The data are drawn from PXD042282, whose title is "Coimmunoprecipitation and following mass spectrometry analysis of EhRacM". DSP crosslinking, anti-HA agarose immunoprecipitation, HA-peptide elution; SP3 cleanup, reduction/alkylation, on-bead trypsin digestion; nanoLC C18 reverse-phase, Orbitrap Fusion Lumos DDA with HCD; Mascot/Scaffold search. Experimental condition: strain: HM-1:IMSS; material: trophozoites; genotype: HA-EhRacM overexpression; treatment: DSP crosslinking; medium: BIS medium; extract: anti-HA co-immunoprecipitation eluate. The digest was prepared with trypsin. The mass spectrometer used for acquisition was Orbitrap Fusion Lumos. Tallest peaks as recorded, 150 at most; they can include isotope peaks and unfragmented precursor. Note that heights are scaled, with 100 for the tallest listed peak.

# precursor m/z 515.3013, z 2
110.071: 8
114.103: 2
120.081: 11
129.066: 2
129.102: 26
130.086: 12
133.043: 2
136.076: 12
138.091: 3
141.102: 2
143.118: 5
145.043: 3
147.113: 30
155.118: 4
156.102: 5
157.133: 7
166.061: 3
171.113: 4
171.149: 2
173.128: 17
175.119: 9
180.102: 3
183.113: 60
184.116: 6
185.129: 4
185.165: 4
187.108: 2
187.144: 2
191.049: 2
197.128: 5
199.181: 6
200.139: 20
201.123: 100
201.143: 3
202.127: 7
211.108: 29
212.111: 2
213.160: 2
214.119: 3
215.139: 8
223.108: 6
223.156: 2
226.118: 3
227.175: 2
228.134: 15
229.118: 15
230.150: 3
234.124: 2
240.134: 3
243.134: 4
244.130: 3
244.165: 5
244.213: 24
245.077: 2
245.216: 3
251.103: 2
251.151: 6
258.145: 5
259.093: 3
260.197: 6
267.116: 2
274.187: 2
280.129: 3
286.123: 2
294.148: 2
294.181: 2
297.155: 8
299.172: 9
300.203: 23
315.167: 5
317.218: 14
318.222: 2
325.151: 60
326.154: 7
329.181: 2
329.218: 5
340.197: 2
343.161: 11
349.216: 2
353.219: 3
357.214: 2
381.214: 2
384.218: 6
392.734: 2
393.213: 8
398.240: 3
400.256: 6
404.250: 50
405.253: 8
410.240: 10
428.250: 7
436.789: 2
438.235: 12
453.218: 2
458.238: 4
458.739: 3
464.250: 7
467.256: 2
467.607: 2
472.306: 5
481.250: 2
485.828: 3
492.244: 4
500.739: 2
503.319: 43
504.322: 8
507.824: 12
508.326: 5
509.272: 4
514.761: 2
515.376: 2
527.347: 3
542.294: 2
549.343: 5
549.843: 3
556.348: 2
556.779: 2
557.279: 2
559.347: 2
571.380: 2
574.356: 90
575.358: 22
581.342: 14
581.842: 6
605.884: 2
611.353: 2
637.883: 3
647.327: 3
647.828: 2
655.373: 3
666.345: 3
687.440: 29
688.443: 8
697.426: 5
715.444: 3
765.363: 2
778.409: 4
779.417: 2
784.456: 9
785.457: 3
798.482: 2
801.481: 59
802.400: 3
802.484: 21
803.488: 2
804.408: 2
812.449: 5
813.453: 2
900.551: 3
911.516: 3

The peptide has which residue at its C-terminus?
K, lysine.

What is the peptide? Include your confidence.
EVNLAVSGIK
Probability correct: 99%

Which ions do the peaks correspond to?
129.10 y1-H2O | 130.09 y1-NH3 | 143.12 int. AV-CO | 147.11 y1 | 157.13 int. LA-CO | 171.11 int. AV | 185.13 int. LA | 187.11 int. VS | 200.14 int. NL-CO | 201.12 a2 | 201.14 int. NL-CO 13C | 202.13 a2 13C | 211.11 b2-H2O | 212.11 b2-H2O 13C | 214.12 int. VN | 226.12 int. VSG-H2O | 228.13 int. NL | 229.12 b2 | 240.13 int. AVS-H2O | 244.13 int. VSG | 258.15 int. AVS | 260.20 y2 | 299.17 int. NLA | 315.17 a3 | 317.22 y3 | 318.22 y3 13C | 325.15 b3-H2O | 326.15 b3-H2O 13C | 343.16 b3 | 357.21 int. VSGI | 392.73 y8-NH3(2+) | 398.24 int. VNLA | 404.25 y4 | 405.25 y4 13C | 438.24 b4-H2O | 503.32 y5 | 504.32 y5 13C | 509.27 b5-H2O | 556.35 y6-H2O | 574.36 y6 | 575.36 y6 13C | 687.44 y7 | 688.44 y7 13C | 784.46 y8-NH3 | 785.46 y8-NH3 13C | 801.48 y8 | 802.48 y8 13C | 803.49 y8 13C2 | 900.55 y9